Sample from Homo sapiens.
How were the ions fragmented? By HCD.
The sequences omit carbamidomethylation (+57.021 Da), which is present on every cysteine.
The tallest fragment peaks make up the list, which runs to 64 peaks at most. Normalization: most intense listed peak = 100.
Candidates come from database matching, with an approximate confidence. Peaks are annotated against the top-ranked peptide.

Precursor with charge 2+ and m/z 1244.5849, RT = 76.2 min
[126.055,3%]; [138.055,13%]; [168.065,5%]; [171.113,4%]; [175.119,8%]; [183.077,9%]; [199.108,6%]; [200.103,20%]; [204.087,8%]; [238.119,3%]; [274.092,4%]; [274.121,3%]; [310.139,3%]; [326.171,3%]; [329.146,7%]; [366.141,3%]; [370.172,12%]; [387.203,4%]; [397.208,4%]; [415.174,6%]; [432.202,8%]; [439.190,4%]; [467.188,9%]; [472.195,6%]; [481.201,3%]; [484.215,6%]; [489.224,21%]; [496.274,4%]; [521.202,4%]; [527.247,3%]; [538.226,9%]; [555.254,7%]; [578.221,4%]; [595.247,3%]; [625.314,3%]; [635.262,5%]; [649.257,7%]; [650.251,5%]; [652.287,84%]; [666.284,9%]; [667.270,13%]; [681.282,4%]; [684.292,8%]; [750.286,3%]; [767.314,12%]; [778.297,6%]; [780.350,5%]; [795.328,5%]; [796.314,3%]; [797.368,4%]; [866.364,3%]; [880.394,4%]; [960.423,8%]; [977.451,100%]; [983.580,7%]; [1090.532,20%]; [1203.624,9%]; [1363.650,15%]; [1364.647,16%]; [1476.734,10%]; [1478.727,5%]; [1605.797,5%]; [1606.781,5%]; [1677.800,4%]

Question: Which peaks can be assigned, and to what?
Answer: 171.113 = internal PT-CO; 175.119 = y(1); 183.077 = b(2)-NH3; 199.108 = internal PT; 200.103 = b(2); 274.121 = internal IC; 326.171 = internal PLD; 329.146 = b(3); 370.172 = internal PTGN; 387.203 = internal ICL; 415.174 = y(3)-NH3; 432.202 = y(3); 472.195 = y(4)-NH3; 484.215 = internal PTGNN; 489.224 = y(4); 527.247 = b(5); 555.254 = internal PTGNNA; 635.262 = y(5)-NH3; 652.287 = y(5); 681.282 = b(7)-NH3; 750.286 = y(6)-NH3; 767.314 = y(6); 795.328 = b(8)-NH3; 866.364 = b(9)-NH3; 880.394 = y(7); 960.423 = y(8)-NH3; 977.451 = y(8); 1090.532 = y(9); 1203.624 = y(10); 1363.650 = y(11); 1364.647 = y(11) iso1; 1476.734 = y(12)

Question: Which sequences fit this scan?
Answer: AQEPTGNNAEICLLPLDYGPCR
Confidence: almost certain, 99%